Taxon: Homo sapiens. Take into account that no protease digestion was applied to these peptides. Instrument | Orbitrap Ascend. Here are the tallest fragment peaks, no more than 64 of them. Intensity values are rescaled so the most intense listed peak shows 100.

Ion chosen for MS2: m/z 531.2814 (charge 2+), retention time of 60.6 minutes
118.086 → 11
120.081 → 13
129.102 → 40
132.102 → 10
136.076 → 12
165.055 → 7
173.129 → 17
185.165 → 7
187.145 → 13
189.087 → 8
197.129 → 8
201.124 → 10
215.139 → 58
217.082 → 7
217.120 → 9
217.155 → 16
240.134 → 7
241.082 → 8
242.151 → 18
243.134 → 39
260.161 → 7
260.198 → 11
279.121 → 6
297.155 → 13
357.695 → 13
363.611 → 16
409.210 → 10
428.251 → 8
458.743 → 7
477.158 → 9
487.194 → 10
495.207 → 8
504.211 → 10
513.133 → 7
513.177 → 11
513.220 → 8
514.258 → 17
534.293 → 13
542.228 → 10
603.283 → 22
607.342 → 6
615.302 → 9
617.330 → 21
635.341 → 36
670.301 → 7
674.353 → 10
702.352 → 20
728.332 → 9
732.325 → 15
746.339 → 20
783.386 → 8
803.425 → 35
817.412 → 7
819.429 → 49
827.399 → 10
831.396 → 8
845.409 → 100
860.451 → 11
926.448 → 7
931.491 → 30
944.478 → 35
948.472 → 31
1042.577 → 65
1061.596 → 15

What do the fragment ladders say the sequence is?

The precursor ion at m/z 531.2814 carries charge 2+, so its neutral mass is 1060.548 Da.

y series | from C-terminus | start H2O + H+ (19.018):
y1 118.086: +99.068 = V
y2 217.155: +99.069 = V
y? 819.429: +602.274 = an open gap
y? 948.472: +129.043 = E
Last y ion to MH+: 113.08 = L/I

b ions in order from the N-terminus, measured from a proton (1.007):
b2 243.134: +242.127 = a gap that could be E + L/I, or K + N
b? 615.302: +372.168 = a mass that would fit W + W
b? 746.339: +131.037 = M
b? 845.409: +99.070 = V
b? 944.478: +99.069 = V
MH+ less water exceeds the last b ion by 99.07, corresponding to V

So far the sequence reads LE(372.168 Da)MVVV, with masses in place of the unread parts. I and L are not distinguished.

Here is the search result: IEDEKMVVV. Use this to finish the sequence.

372.168 = DEK (calculated 372.164)
The peptide's calculated mass is 1060.547 Da.

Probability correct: 0.99
Peak identities: 118.086 y1; 215.139 a2; 217.155 y2; 243.134 b2; 504.211 int. DEKM; 615.302 b5; 728.332 b6-18; 746.339 b6; 817.412 a7; 819.429 y7; 827.399 b7-18; 845.409 b7; 944.478 b8; 948.472 y8
Probable second peptide in the scan: KEYITPAQI, charge 2, m/z 531.80; its peaks: 132.102 y1; 260.161 y2; 428.251 y4; 534.293 b4; 635.341 b5; 803.425 b7; 931.491 b8